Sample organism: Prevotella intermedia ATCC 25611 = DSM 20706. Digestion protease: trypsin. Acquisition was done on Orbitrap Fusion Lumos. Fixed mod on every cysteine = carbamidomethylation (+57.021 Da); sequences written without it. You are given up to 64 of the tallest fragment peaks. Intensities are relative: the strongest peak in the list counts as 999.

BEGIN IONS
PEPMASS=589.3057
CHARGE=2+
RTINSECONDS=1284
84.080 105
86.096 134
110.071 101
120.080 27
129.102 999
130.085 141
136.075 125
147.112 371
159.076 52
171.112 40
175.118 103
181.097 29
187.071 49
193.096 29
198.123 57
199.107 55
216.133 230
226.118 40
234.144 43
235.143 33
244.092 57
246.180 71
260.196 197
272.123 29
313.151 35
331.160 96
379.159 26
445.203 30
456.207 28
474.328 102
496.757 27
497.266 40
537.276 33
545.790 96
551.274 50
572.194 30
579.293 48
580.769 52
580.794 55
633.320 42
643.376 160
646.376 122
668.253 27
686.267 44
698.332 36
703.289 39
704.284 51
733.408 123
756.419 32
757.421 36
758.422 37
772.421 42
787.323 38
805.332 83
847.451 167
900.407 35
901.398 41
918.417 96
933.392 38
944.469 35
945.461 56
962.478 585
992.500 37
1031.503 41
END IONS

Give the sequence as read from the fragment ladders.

Precursor neutral mass is 1176.597 Da (m/z 589.3057, charge state 2+).

y ions: C-terminus first, starting mass water plus a proton (19.018):
y1 147.112: +128.094 = K
y2 260.196: +113.084 = L/I
y4 474.328: +214.132 = a gap, perhaps L/I + T
y6 646.376: +172.048 = a gap, perhaps D + G
y7 733.408: +87.032 = S
y8 847.451: +114.043 = N
y9 962.478: +115.027 = D
MH+ exceeds the last y ion by 215.13, corresponding to a gap, perhaps K + S

b series, N-terminal residue first, counted from a proton (1.007):
b2 216.133: +215.126 = a gap, perhaps K + S
b3 331.160: +115.027 = D
b4 445.203: +114.043 = N
b(n) 704.284: +259.081 = a gap, perhaps C(+57.02) + V, or M + Q
b(n) 805.332: +101.048 = T
b(n) 918.417: +113.085 = L/I
b(n) 1031.503: +113.086 = L/I
Subtract the last b ion from the whole peptide (MH+, less water): 128.09 = K

These singly charged ions give only part of the sequence: (215.126 Da)DNS(172.048 Da)TLLK. Leu and Ile weigh the same, so both are written L.

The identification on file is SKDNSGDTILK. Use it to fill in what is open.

215.126 = SK (calculated 215.127)
172.048 = GD (calculated 172.048)
Its calculated mass is 1176.599 Da, and the precursor gives 1176.597.

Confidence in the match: confident, 99%
Fragment ions: {"y1": 147.112, "y2": 260.196, "y4": 474.328, "y6": 646.376, "y7": 733.408, "y8": 847.451, "y9": 962.478, "y10^2": 545.790, "b2": 216.133, "b3": 331.160, "b4": 445.203, "b7": 704.284, "b8": 805.332, "b9": 918.417, "b10": 1031.503, "y1-18": 129.102, "y1-17": 130.085, "y9-18": 944.469, "y10-17^2": 537.276, "b2-18": 198.123, "b2-17": 199.107, "b3-18": 313.151, "b7-18": 686.267, "b8-18": 787.323, "b9-18": 900.407, "precursor-17^2": 580.794, "imm(K-17)": 84.080, "imm(L/I)": 86.096}
Likely co-fragmented peptide: DAGYEPGKDVK (2+, m/z 589.79): b2 187.071, b3 244.092, y2 246.180, y6 643.376, y7 772.421, b9 933.392, y9 992.500